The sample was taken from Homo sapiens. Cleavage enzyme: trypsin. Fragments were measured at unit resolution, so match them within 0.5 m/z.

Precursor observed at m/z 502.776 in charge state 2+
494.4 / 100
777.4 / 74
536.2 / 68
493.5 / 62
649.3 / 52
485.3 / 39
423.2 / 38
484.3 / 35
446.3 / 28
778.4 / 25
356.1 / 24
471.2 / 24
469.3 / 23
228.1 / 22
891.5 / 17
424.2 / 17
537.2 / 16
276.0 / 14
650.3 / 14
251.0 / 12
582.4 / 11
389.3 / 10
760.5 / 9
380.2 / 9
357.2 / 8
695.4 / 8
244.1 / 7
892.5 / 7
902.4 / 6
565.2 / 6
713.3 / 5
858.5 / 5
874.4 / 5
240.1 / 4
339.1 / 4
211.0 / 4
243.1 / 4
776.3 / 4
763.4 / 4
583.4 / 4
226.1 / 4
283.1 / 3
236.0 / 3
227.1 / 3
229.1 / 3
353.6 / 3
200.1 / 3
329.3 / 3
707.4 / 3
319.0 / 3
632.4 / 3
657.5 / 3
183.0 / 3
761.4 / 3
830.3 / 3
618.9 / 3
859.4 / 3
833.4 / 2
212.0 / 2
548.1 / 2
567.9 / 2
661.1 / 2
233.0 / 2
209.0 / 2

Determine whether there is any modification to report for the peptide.
Yes. Modification(s): oxidation on M6.

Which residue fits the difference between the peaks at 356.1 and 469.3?
The interval measures 113.2 and matches leucine or isoleucine (L/I), residue mass 113.1.

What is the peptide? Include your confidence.
#1 INQILM[Oxidation]EK	99%

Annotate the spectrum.
276.0 -> y_2, 423.2 -> y_3, 536.2 -> y_4, 649.3 -> y_5, 777.4 -> y_6, 389.3 -> y_6++, 891.5 -> y_7, 446.3 -> y_7++, 228.1 -> b_2, 356.1 -> b_3, 469.3 -> b_4, 582.4 -> b_5, 858.5 -> b_7, 380.2 -> y_6-H2O++, 874.4 -> y_7-NH3, 211.0 -> b_2-NH3, 339.1 -> b_3-NH3, 565.2 -> b_5-NH3, 200.1 -> a_2, 493.5 -> parent-H2O++, 357.2 -> b_3 iso1, 537.2 -> y_4 iso1, 583.4 -> b_5 iso1, 650.3 -> y_5 iso1, 778.4 -> y_6 iso1, 859.4 -> b_7 iso1, 892.5 -> y_7 iso1

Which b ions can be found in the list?
b2, b3, b4, b5 and b7.

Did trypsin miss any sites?
There are none.

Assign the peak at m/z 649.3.
At m/z 649.3: y_5, corresponding to the last 5 residues (ILMEK), charge 1+.

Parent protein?
Integrator complex subunit 3 (INTS3, Q68E01), residues 126 to 133.